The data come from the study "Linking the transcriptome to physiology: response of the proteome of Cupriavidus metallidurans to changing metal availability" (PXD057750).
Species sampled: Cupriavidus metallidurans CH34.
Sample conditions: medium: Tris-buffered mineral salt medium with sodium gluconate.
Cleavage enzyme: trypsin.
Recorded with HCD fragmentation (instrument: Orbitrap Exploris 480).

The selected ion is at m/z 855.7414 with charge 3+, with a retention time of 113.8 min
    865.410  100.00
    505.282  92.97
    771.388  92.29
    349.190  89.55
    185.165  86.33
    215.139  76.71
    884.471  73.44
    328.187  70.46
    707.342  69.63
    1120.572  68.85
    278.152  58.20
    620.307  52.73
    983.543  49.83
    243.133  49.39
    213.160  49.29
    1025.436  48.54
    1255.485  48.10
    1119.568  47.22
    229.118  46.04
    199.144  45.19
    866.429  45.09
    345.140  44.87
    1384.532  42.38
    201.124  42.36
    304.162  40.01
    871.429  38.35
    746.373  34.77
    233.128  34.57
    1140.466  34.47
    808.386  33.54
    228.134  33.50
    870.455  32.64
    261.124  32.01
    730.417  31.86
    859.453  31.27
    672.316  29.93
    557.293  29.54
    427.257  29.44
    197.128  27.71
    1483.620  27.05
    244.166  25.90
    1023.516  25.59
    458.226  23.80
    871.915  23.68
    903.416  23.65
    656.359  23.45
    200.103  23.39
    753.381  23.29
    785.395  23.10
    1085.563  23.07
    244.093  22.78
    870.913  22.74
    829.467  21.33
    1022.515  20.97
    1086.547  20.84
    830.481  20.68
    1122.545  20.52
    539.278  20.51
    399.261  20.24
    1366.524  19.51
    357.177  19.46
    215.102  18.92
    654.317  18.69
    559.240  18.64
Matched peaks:
* 278.152 = y2 +MK
* 349.190 = y3 +A
* 505.282 = y5 +GV
* 620.307 = y6 +N[+0.9840]
* 707.342 = y7 +S
* 808.386 = y8 +T
* 865.410 = y9 +G
* 1025.436 = y10 +C[+57.0215]
* 1140.466 = y11 +D
* 1255.485 = y12 +D
* 1384.532 = y13 +E
* 1483.620 = y14 +V
* 213.160 = b2 +LV
* 328.187 = b3 +D
* 427.257 = b4 +V
* 656.359 = b6 +TQ
* 771.388 = b7 +D
* 884.471 = b8 +L
* 983.543 = b9 +V
* 261.124 = y2-NH3
* 1366.524 = y13-H2O
* 753.381 = b7-H2O
* 185.165 = a2
* 399.261 = a4
* 199.144 = int(VV)
* 201.124 = int(VT)
* 215.102 = int(VD)
* 228.134 = int(GVA)
* 229.118 = int(DL)
* 244.093 = int(QD)
* 345.140 = int(TQD)
* 357.177 = int(QDL)
* 458.226 = int(TQDL)
Candidates, best first: {"LVDVTQDLVVVEDDC[+57.0215]GTSN[+0.9840]GVAMK": "99%"}
Mods: carbamidomethylation on C15 and deamidation on N19
Theoretical neutral mass: 2564.1986 Da
Error: +1.5 ppm
Share of listed intensity explained: 62%
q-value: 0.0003
From protein: DNA-directed RNA polymerase subunit beta' (rpoC, Q1LI21)
Protein positions: 806-829
Measured neutral mass: 2564.202 Da